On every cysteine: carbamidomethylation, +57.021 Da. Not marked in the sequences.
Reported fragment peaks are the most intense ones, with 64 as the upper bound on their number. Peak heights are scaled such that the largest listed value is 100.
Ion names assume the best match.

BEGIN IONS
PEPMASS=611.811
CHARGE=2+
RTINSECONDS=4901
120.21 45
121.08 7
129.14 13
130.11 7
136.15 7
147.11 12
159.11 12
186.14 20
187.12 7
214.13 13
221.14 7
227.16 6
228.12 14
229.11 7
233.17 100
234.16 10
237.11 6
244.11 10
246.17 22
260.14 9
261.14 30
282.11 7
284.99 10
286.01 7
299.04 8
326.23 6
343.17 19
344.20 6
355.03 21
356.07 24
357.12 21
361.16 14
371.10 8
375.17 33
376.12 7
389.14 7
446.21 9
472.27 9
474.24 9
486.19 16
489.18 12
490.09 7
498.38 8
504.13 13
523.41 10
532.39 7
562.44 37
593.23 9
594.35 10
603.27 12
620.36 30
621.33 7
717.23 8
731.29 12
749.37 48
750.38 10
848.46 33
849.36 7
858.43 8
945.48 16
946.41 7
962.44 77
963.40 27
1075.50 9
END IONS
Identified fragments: 233.17 a2, 962.44 y8, 749.37 y6, 375.17 b3, 848.46 y7, 620.36 y5, 261.14 b2, 963.40 y8 M+1, 246.17 y2, 343.17 y3-H2O, 228.12 y2-H2O, 361.16 y3, 129.14 y1-H2O, 147.11 y1, 731.29 y6-H2O, 489.18 y4, 750.38 y6 M+1, 1075.50 y9, 472.27 y4-NH3, 474.24 b4, 446.21 a4, 717.23 b6-NH3, 376.12 b3 M+1, 621.33 y5 M+1, 849.36 y7 M+1
Sequence: FLNVEMQDVK
Estimated confidence: 99%
Alternative assignments: none close
PTMs: none
Molecular formula: C54H87N13O17S
Theoretical neutral mass: 1221.6064 Da
Intensity explained: 56%
Cleavages seen: 9 of 9
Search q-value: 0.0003
Protein match: Polygalacturonase-2 (PG2, P05117)
Residues: 343-352
Organism: Solanum lycopersicum
Observed mass: 1221.607 Da
Order not fixed by the main ion series: none

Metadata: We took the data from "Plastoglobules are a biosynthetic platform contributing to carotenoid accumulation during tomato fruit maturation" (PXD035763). Material from Solanum lycopersicum was analysed. The sample: strain: Micro-Tom; material: fruit plastoglobules. Digestion: trypsin. The measurements were made on Orbitrap Exploris 480. MS2 resolution: low (0.5 m/z tolerance).